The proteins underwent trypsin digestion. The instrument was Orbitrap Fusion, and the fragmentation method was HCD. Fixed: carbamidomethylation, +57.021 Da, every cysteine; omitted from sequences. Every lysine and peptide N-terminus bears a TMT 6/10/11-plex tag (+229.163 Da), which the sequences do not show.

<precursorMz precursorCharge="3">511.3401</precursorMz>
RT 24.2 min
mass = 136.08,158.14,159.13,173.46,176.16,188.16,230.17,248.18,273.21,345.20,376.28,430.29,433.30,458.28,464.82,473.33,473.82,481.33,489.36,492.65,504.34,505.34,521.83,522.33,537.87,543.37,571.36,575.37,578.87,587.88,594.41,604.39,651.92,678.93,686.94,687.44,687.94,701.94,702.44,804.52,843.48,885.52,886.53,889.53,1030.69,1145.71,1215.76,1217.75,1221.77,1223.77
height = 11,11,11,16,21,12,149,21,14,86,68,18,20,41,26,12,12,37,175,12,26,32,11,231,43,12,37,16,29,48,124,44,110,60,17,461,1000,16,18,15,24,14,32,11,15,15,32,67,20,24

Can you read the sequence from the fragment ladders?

Charge 3+ and m/z 511.3401 put the neutral mass of the precursor at 1530.998 Da.

Start at 19.018 (water plus a proton) and follow the y series from the C-terminus:
y1 376.28: +357.26 = K(+229.16)
y2 489.36: +113.08 = L/I
y3 604.39: +115.03 = D
Gap from the last y ion to MH+: 927.62 = an unassigned stretch

We read the b series from the N-terminus, starting from a proton (1.007):
b1 345.20: +344.19 = D with the terminal +229.16
b2 458.28: +113.08 = L/I
b3 571.36: +113.08 = L/I

Across the two ladders, b 571.36 to the complement of y 604.39: 357.26 = K(+229.16)

The sequence assigned to this spectrum is DLIKDLK, and its computed mass is 1530.995 Da. These steps cannot tell L from I.

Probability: 95%
Fragment ions:
- 376.28: y1
- 489.36: y2
- 604.39: y3
- 481.33: y4++
- 537.87: y5++
- 594.41: y6++
- 345.20: b1
- 458.28: b2
- 571.36: b3
- 464.82: b4++
- 522.33: b5++
- 578.87: b6++
- 430.29: a2
- 543.37: a3
- 505.34: precursor-H2O+++
- 230.17: intact tag